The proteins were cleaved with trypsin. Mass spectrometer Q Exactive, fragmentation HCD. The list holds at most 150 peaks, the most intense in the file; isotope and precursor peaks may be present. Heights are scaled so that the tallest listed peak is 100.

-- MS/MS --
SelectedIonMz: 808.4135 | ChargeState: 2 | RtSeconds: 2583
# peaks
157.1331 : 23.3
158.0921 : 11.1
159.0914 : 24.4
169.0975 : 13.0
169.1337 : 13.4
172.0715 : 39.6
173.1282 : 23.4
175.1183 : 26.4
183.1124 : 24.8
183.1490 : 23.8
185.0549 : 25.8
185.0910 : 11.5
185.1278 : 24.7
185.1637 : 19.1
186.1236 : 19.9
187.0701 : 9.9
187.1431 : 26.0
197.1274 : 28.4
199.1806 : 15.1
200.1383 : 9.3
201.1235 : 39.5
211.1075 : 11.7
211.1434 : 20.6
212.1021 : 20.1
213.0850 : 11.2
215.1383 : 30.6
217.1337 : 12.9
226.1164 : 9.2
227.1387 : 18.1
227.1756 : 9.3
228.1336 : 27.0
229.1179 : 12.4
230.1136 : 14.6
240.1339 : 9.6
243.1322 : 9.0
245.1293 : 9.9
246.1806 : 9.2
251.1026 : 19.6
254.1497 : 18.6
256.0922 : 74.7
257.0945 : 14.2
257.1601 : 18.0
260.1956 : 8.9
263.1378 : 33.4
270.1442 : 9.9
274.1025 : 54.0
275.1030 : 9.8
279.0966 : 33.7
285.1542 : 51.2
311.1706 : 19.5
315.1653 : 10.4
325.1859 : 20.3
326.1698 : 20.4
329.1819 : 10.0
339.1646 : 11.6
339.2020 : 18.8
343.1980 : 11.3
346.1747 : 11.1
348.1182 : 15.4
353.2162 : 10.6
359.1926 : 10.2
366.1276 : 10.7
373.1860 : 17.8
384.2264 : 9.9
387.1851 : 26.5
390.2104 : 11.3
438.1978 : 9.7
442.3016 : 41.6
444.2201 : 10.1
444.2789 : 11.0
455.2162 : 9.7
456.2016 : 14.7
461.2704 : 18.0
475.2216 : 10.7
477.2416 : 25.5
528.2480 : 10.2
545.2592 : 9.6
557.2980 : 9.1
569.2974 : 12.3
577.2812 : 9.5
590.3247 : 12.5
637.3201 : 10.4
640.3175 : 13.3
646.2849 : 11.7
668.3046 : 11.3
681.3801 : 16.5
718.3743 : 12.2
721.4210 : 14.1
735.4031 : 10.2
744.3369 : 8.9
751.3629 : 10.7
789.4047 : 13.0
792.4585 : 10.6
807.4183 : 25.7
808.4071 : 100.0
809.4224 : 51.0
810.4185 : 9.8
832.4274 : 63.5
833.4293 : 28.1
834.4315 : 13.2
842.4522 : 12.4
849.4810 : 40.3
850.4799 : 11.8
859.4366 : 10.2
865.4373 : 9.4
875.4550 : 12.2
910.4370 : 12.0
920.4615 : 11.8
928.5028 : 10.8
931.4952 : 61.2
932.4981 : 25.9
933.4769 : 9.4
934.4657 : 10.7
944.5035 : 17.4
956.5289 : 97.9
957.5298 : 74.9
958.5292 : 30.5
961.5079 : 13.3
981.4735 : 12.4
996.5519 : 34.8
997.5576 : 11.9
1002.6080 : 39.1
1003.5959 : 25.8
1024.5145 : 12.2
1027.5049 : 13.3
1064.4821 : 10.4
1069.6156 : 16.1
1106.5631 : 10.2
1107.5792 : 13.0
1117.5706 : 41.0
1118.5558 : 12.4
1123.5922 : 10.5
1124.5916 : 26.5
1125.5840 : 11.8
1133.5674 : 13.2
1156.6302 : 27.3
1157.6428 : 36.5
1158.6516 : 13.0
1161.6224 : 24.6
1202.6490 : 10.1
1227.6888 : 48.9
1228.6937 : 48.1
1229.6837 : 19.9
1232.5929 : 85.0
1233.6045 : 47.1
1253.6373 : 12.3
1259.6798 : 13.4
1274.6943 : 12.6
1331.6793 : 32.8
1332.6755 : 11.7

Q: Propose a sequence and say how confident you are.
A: GNLVDWVNQLSASGR
Conf.: 99%

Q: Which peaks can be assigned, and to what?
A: precursor^2 at 808.4071; y11 at 1232.5929; y8 at 832.4274; y9 at 931.4952; b3 at 285.1542; y11 13C at 1233.6045; y10 at 1117.5706; b2 at 172.0715; y12 at 1331.6793; y8 13C at 833.4293; y1 at 175.1183; y9 13C at 932.4981; y5 at 477.2416; imm(W) at 159.0914; internal-QLS-18 at 311.1706; a3 at 257.1601; y4-17 at 373.1860; y8 13C2 at 834.4315; y6 at 590.3247; y7 at 718.3743; y12 13C at 1332.6755; b6-17 at 668.3046; y4 at 390.2104; y1-17 at 158.0921; internal-LSAS at 359.1926; internal-QLS at 329.1819; b4 at 384.2264
Another precursor seems to contribute: DSAIASLPVEELIEK [z=2] - b3 at 274.1025; b4 at 387.1851; b6 at 545.2592; y8 at 956.5289; y9 at 1069.6156; y11 at 1227.6888